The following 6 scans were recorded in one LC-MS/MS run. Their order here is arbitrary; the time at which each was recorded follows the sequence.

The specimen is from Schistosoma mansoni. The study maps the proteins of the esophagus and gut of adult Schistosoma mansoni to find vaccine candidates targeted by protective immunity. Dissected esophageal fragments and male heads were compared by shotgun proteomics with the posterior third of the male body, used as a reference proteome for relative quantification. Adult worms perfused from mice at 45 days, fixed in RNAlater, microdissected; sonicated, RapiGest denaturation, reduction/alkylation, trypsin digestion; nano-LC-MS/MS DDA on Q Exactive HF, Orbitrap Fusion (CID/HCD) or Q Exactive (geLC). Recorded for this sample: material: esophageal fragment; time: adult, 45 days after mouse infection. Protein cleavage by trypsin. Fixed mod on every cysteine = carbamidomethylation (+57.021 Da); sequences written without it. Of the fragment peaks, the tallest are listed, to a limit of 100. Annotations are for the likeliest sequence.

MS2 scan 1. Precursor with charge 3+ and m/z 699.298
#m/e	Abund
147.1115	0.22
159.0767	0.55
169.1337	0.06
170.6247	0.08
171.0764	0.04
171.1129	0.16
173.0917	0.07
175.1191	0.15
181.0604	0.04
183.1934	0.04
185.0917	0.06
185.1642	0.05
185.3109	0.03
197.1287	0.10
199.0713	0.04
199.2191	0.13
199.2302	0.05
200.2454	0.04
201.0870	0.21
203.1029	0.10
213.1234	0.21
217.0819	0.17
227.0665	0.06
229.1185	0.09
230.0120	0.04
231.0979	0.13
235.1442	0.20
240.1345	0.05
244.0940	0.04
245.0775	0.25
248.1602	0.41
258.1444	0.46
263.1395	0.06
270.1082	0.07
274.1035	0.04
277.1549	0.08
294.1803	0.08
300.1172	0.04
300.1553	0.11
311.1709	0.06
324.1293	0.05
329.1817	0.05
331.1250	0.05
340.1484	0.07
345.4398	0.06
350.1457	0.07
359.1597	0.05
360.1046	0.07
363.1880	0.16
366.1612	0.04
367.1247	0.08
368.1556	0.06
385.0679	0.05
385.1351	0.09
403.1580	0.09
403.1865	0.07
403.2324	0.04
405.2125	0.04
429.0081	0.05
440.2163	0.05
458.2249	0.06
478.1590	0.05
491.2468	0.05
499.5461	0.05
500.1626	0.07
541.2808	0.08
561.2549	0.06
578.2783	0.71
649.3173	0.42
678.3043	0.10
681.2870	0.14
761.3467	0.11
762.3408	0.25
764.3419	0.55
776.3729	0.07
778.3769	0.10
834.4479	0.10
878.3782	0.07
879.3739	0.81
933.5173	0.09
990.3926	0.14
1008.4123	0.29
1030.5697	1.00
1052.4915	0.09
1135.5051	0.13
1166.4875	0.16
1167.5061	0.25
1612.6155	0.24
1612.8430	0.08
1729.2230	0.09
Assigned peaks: 147.11 (y1 +K), 248.16 (y2 +T), 363.19 (y3 +D), 491.25 (y4 +Q), 578.28 (y5 +S), 649.32 (y6 +A), 764.34 (y7 +D), 879.37 (y8 +D), 1008.41 (y9 +E), 1166.49 (y11 +GT), 159.08 (b2 +SA), 258.14 (b3 +V), 329.18 (b4 +A), 458.22 (b5 +E), 173.09 (y3-H2O^2+), 561.25 (y5-NH3), 990.39 (y9-H2O), 240.13 (b3-H2O), 311.17 (b4-H2O), 440.22 (b5-H2O), 171.11 (internal-AV), 199.07 (internal-DT-H2O), 201.09 (internal-AE), 203.10 (internal-TE-CO), 217.08 (internal-DT), 227.07 (internal-DE-H2O), 229.12 (internal-LD), 231.10 (internal-TE), 244.09 (internal-QD), 245.08 (internal-DE), 274.10 (internal-DGT), 300.16 (internal-VAE), 331.13 (internal-SQD), 360.10 (internal-DED)
Match: SAVAELDEDGTEDDASQDTK, probability 99%
Retention time: 36.1 min

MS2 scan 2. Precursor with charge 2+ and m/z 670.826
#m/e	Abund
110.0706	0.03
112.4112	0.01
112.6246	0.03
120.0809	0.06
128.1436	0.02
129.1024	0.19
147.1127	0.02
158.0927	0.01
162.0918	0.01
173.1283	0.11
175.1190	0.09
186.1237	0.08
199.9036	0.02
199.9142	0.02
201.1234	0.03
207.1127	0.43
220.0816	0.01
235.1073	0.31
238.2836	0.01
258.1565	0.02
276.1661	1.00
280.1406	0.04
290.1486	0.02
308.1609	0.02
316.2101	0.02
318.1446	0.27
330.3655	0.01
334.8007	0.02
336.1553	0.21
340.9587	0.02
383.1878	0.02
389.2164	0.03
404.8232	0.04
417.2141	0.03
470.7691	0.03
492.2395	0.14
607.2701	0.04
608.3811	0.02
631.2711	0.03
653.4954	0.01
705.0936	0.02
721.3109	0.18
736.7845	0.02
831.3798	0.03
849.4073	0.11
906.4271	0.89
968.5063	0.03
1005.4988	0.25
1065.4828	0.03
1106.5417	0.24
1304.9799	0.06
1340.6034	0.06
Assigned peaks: 175.12 (y1 +R), 276.17 (y2 +T), 607.27 (y5 +DTD), 721.31 (y6 +N), 906.43 (y8 +GK), 1005.50 (y9 +V), 1106.54 (y10 +T), 235.11 (b2 +SF), 336.16 (b3 +T), 492.24 (b5 +VG), 849.41 (b8 +KND), 1065.48 (b10 +TD), 158.09 (y1-NH3), 258.16 (y2-H2O), 318.14 (b3-H2O), 417.21 (b4-H2O), 207.11 (a2), 308.16 (a3), 173.13 (internal-TV-CO), 186.12 (internal-GK), 201.12 (internal-TV), 120.08 (immonium F)
Match: SFTVGKNDTDTR, probability 99%
Retention time: 23.2 min

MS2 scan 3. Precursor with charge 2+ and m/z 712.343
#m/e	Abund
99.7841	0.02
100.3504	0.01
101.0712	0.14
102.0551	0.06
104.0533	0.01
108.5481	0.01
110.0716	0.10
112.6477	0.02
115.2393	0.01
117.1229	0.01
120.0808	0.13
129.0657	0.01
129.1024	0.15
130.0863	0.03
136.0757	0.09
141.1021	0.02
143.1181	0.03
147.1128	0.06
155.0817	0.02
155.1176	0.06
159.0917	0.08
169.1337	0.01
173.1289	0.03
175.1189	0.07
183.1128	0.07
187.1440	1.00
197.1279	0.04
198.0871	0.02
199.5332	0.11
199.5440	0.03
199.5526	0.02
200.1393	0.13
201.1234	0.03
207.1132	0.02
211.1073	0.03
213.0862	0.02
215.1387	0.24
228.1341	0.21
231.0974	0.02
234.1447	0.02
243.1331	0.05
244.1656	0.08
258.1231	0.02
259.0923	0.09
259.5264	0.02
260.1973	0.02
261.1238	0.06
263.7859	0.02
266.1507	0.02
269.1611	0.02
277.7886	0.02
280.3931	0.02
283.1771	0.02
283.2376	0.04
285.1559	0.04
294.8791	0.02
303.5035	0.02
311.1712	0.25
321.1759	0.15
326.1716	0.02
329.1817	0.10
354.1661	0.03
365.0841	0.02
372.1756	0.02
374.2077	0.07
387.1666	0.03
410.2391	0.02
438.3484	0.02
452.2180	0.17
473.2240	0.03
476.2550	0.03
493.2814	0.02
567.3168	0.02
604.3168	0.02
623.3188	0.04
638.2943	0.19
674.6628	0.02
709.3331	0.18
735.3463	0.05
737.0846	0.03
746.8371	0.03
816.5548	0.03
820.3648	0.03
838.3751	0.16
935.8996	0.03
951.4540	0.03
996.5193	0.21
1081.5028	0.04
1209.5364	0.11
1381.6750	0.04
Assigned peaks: 147.11 (y1 +K), 234.14 (y2 +S), 321.18 (y3 +S), 452.22 (y4 +M), 638.29 (y5 +W), 709.33 (y6 +A), 838.38 (y7 +E), 951.45 (y8 +I), 1209.54 (y10 +EE), 215.14 (b2 +TI), 473.22 (b4 +EE), 129.10 (y1-H2O), 130.09 (y1-NH3), 820.36 (y7-H2O), 197.13 (b2-H2O), 326.17 (b3-H2O), 187.14 (a2), 231.10 (internal-EE-CO), 243.13 (internal-IE), 258.12 (internal-AW), 259.09 (internal-EE), 354.17 (internal-IEE-H2O), 372.18 (internal-IEE), 387.17 (internal-EAW), 102.06 (immonium E), 104.05 (immonium M), 159.09 (immonium W)
Match: TIEEIEAWMSSK, probability 99%
Apparently also in the isolation window: LNTVPYLFTMPK (2+), giving 228.13 (b2), 244.17 (y2), 329.18 (b3), 476.26 (y4), 623.32 (y5), 996.52 (y8)
Retention time: 64.7 min

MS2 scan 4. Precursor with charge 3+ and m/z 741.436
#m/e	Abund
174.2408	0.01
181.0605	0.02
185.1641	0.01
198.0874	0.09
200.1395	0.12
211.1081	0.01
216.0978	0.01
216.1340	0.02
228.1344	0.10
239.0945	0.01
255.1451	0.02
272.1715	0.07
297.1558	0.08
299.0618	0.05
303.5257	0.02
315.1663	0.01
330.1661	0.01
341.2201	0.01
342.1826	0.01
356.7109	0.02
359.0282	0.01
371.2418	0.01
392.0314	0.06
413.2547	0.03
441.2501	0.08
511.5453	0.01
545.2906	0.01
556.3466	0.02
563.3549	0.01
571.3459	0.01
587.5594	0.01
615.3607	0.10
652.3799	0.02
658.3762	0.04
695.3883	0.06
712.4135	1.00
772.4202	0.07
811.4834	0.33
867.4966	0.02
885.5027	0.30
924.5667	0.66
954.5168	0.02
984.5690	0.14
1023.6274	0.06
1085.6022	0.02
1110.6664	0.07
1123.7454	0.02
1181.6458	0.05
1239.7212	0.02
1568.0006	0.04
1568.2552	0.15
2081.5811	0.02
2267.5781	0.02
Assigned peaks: 272.17 (y2 +PR), 371.24 (y3 +V), 615.36 (y5 +PF), 712.41 (y6 +P), 356.71 (y6^2+), 811.48 (y7 +V), 924.57 (y8 +I), 1023.63 (y9 +V), 1110.67 (y10 +S), 228.13 (b2 +NL), 315.17 (b3 +S), 556.35 (b5 +KI), 772.42 (b7 +SE), 885.50 (b8 +I), 984.57 (b9 +V), 255.15 (y2-NH3), 695.39 (y6-NH3), 211.11 (b2-NH3), 297.16 (b3-H2O), 867.50 (b8-H2O), 1181.65 (b11-H2O), 200.14 (a2), 198.09 (internal-QS-H2O), 216.10 (internal-QS), 216.13 (internal-SK), 330.17 (internal-ISE), 341.22 (internal-IVQ), 342.18 (internal-PPF), 441.25 (internal-VPPF)
Match: NLSKISEIVQSVIVPPFVPR, probability 99%
Retention time: 82.9 min

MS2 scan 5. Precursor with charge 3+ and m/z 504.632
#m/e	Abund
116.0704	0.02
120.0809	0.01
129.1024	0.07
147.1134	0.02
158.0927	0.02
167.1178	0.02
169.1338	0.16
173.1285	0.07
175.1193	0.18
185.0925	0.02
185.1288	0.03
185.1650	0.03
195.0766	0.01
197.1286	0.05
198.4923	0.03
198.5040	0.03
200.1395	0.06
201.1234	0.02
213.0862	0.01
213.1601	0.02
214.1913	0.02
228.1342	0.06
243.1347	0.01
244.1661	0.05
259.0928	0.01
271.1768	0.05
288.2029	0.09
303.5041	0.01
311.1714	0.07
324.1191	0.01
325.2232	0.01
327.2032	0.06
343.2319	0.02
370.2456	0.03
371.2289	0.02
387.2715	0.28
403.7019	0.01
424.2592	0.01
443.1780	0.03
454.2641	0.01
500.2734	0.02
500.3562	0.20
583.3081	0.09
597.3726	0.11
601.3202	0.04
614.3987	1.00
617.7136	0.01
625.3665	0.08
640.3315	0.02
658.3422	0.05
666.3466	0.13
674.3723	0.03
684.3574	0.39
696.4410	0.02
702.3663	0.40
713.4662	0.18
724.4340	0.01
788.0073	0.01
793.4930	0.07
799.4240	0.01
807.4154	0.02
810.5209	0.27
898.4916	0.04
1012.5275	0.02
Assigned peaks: 175.12 (y1 +R), 288.20 (y2 +L), 387.27 (y3 +V), 500.36 (y4 +I), 614.40 (y5 +N), 713.47 (y6 +V), 810.52 (y7 +P), 371.23 (b3 +KLE), 500.27 (b4 +E), 601.32 (b5 +T), 702.37 (b6 +T), 799.42 (b7 +P), 898.49 (b8 +V), 1012.53 (b9 +N), 158.09 (y1-NH3), 271.18 (y2-NH3), 370.25 (y3-NH3), 597.37 (y5-NH3), 696.44 (y6-NH3), 793.49 (y7-NH3), 583.31 (b5-H2O), 684.36 (b6-H2O), 214.19 (a2), 343.23 (a3), 674.37 (a6), 169.13 (internal-PV-CO), 185.17 (internal-IV-CO), 197.13 (internal-PV), 200.14 (internal-NI-CO), 213.16 (internal-IV), 228.13 (internal-NI), 243.13 (internal-LE), 259.09 (internal-EE), 311.17 (internal-PVN), 327.20 (internal-VNI), 424.26 (internal-PVNI)
Match: KLEETTPVNIVLR, probability 99%
Retention time: 46.4 min

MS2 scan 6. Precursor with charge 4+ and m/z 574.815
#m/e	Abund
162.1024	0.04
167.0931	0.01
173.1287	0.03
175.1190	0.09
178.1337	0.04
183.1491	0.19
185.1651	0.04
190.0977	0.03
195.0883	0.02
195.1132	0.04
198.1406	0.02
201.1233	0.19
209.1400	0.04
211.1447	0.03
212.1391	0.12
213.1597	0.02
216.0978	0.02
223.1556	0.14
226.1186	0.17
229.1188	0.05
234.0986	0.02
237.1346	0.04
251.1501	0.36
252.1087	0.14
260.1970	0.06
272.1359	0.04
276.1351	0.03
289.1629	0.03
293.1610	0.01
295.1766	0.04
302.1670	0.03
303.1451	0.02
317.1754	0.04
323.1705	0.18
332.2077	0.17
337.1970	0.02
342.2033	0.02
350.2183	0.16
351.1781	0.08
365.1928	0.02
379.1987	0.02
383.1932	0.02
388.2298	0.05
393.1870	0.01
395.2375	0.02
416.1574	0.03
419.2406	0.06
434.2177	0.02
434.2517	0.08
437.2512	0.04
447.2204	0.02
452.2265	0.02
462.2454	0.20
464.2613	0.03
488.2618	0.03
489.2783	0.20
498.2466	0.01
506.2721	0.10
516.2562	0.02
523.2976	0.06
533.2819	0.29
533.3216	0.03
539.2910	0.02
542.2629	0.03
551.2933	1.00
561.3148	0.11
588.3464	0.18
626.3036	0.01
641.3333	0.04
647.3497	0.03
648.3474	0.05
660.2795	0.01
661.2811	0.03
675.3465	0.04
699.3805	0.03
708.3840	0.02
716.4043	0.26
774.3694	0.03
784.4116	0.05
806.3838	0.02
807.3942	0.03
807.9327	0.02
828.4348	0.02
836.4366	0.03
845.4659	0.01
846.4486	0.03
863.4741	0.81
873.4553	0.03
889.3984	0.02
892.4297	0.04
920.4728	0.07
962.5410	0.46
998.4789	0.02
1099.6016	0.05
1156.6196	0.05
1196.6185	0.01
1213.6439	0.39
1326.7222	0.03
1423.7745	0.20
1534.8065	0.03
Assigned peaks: 175.12 (y1 +R), 289.16 (y2 +N), 388.23 (y3 +V), 489.28 (y4 +T), 588.35 (y5 +V), 716.40 (y6 +Q), 863.47 (y7 +F), 962.54 (y8 +V), 1099.60 (y9 +H), 1156.62 (y10 +G), 1213.64 (y11 +G), 1326.72 (y12 +I), 1423.77 (y13 +P), 251.15 (b2 +HL), 350.22 (b3 +V), 437.25 (b4 +S), 551.29 (b5 +N), 648.35 (b6 +P), 873.46 (b8 +PQ), 272.14 (y2-NH3), 699.38 (y6-NH3), 845.47 (y7-H2O), 846.45 (y7-NH3), 1196.62 (y11-NH3), 1534.81 (y14-NH3), 332.21 (b3-H2O), 419.24 (b4-H2O), 533.28 (b5-H2O), 708.38 (b14-H2O^2+), 223.16 (a2), 523.30 (a5), 167.09 (internal-GH-CO), 173.13 (internal-VT-CO), 183.15 (internal-PI-CO), 185.17 (internal-LV-CO), 195.09 (internal-GH), 195.11 (internal-PP), 201.12 (internal-VT), 209.14 (internal-HV-CO), 211.14 (internal-PI), 213.16 (internal-LV), 226.12 (internal-PQ), 237.13 (internal-HV), 252.11 (internal-GGH), 276.14 (internal-FQ), 323.17 (internal-PPQ), 351.18 (internal-GGHV), 365.19 (internal-IGGH), 462.25 (internal-PIGGH), 561.31 (internal-PIGGHV)
Match: HLVSNPPQPIGGHVFQVTVNR, probability 99%
Retention time: 47.3 min